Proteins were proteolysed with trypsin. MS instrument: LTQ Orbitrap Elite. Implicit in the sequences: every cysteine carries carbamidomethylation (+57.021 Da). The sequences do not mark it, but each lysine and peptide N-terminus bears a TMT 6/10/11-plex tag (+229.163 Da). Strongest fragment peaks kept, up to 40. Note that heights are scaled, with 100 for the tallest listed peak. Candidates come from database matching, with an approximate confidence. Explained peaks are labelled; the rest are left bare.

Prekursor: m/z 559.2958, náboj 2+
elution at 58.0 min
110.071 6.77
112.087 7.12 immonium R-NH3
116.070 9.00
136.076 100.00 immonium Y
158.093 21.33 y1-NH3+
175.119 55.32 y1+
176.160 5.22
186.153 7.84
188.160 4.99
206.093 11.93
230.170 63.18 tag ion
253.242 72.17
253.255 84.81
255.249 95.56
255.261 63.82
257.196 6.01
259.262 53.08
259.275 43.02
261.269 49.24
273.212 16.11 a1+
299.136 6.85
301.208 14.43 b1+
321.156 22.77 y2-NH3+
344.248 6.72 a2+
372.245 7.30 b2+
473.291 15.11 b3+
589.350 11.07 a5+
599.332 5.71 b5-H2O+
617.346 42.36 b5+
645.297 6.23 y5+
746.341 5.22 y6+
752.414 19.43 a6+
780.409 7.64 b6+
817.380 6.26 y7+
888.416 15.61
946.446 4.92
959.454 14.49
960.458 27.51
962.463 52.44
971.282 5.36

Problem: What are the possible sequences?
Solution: AATSGYYR (secure)

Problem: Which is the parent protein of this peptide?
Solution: Uncharacterized protein (MGAL_10B025094, A0A8B6ELZ8), residues 19 to 26.

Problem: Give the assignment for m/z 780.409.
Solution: For m/z 780.409, the assignment is b6+: the first 6 residues (AATSGY), charge 1+.

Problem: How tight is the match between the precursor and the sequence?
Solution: The m/z calculates to 559.2956, so the error is +0.3 ppm.

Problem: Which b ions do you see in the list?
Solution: b1, b2, b3, b5 and b6.